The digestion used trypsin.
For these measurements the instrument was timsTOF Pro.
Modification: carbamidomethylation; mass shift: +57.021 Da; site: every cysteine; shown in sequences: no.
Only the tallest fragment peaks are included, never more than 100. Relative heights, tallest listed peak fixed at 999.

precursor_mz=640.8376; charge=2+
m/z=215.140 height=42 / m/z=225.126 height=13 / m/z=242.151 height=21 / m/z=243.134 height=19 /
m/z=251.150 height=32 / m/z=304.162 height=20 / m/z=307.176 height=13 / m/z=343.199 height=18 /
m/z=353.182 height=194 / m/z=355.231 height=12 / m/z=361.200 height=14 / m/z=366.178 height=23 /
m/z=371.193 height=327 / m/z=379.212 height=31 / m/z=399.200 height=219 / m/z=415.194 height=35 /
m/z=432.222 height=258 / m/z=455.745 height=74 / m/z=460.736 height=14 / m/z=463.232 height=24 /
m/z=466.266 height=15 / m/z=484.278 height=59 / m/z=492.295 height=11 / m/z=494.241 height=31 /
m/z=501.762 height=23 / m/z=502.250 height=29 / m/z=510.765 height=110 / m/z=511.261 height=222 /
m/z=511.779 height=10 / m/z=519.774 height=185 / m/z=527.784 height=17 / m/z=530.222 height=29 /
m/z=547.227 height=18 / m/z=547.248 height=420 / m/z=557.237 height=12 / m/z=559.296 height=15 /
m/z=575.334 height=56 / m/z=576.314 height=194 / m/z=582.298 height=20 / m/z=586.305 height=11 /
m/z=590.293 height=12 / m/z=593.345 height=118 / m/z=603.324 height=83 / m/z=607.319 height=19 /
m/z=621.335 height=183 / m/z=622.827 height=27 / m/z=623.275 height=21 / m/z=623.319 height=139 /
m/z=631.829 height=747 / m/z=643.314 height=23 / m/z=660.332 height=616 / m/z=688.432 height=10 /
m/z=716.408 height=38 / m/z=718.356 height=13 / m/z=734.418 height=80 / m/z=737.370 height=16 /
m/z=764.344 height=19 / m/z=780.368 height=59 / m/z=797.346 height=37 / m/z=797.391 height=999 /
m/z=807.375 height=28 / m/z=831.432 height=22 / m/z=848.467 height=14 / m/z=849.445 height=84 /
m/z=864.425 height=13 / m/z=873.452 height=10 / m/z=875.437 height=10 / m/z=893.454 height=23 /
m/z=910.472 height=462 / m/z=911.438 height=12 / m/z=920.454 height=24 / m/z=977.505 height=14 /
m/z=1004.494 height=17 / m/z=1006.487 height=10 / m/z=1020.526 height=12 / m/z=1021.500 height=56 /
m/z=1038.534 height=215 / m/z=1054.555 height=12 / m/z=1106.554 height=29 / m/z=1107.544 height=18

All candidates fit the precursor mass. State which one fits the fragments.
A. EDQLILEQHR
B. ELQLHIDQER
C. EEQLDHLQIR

B
Number of matched b and y ions: 2 for A, 19 for B and 2 for C.

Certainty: high
Ion assignments: 797.391 y6; 631.829 precursor-H2O^2; 660.332 y5; 910.472 y7; 547.248 y4; 371.193 b3; 432.222 y3; 511.261 y8-NH3^2; 399.200 y6^2; 1038.534 y8; 353.182 b3-H2O; 576.314 y9^2; 519.774 y8^2; 621.335 b5; 593.345 a5; 510.765 y8-H2O^2; 849.445 b7; 603.324 b5-H2O; 734.418 b6; 455.745 y7^2; 780.368 y6-NH3; 484.278 b4; 1021.500 y8-NH3; 215.140 a2; 716.408 b6-H2O; 415.194 y3-NH3; 251.150 int. LH; 379.212 int. QLH; 530.222 y4-NH3; 1106.554 b9; 366.178 int. HID; 643.314 y5-NH3; 893.454 y7-NH3; 831.432 b7-H2O; 242.151 int. LQ; 304.162 y2; 243.134 b2; 343.199 a3; 466.266 b4-H2O; 977.505 b8; 225.126 b2-H2O; 1020.526 y8-H2O; 492.295 int. LQLH